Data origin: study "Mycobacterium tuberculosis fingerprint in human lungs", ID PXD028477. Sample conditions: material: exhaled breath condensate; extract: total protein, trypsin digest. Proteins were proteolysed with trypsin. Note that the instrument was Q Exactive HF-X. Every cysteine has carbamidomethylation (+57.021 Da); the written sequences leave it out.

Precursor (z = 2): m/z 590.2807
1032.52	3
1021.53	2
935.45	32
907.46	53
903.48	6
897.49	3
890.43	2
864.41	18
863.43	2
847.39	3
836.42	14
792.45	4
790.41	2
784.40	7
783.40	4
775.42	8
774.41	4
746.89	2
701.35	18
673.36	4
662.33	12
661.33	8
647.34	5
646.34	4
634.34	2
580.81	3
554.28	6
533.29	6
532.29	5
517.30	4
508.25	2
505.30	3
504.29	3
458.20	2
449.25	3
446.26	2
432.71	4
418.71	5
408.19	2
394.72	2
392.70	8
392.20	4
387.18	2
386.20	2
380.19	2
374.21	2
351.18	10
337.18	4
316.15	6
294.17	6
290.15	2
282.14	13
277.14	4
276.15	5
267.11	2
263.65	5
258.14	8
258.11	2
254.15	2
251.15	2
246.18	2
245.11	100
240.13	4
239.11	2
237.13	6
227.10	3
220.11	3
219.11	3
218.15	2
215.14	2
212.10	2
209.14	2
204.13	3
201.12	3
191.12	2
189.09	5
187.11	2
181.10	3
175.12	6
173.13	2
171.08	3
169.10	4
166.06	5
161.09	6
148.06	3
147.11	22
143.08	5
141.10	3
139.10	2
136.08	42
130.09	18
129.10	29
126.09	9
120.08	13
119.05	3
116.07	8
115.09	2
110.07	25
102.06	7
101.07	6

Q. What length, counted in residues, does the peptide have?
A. 9 residues long.

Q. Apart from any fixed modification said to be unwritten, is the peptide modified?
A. No, there is none to report.

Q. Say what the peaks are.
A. 148.06 = y1; 245.11 = y2; 316.15 = y3; 294.17 = b2; 554.28 = b4; 701.35 = b5; 351.18 = b5²⁺; 864.41 = b6; 432.71 = b6²⁺; 935.45 = b7; 227.10 = y2-H2O; 276.15 = b2-H2O; 277.14 = b2-NH3; 847.39 = b6-NH3; 673.36 = a5; 836.42 = a6; 907.46 = a7; 141.10 = internal-AP-CO; 169.10 = internal-AP; 408.19 = internal-PYF; 102.06 = imm. E; 110.07 = imm. H; 120.08 = imm. F; 136.08 = imm. Y

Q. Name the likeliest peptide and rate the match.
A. RHPYFYAPE
Chance of being right: 0.99

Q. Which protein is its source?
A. Albumin (ALB, P02768, Homo sapiens), residues 169 to 177 (not unique: other genes encoding it, 1).

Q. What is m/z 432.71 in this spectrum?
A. It is b6²⁺ at m/z 432.71: the first 6 residues (RHPYFY), charge 2+.

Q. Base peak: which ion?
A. The peak at m/z 245.11 belongs to y2, i.e. the last 2 residues (PE), charge 1+.

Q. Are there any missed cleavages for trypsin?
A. n = 1; after R1.